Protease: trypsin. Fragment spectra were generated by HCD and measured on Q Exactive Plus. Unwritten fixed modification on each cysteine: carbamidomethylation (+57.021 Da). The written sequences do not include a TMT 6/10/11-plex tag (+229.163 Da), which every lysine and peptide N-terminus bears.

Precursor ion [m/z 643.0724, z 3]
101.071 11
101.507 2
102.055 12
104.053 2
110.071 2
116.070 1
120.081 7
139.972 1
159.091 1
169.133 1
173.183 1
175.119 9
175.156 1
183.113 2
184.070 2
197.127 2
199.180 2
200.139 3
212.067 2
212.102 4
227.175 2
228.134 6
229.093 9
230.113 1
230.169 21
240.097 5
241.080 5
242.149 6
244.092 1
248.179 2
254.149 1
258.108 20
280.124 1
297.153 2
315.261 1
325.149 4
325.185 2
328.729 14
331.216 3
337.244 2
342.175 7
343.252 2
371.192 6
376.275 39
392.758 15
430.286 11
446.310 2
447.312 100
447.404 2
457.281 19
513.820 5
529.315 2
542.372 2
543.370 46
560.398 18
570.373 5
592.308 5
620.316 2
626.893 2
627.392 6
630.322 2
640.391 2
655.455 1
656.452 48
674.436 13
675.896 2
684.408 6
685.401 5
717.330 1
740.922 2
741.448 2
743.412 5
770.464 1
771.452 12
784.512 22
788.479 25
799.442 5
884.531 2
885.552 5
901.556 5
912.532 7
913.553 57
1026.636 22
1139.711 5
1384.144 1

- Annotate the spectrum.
  376.28 y1, 447.31 y2, 560.40 y3, 674.44 y4, 788.48 y5, 901.56 y6, 331.22 b1, 430.29 b2, 543.37 b3, 656.45 b4, 784.51 b5, 913.55 b6, 1026.64 b7, 1139.71 b8, 771.45 y5-NH3, 884.53 y6-NH3, 684.41 y10-NH3 2+, 885.55 a6, 199.18 int LI-CO, 200.14 int IN-CO, 227.18 int LI, 228.13 int IN, 229.09 int NN, 230.11 int QE-CO, 240.10 int QE-H2O, 242.15 int IQ, 258.11 int QE, 342.18 int INN, 371.19 int IQE, 101.07 immonium Q, 102.06 immonium E, 230.17 tag ion

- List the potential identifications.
  * TVLIQELINNIAK [almost certain]

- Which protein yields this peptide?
  ATP synthase subunit beta (atpD, A0A3T1CKB5), residues 165 to 177.

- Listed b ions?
  b1, b2, b3, b4, b5, b6, b7 and b8.

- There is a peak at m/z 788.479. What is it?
  m/z 788.479 is due to y5, that is, the last 5 residues (NNIAK), charge 1+.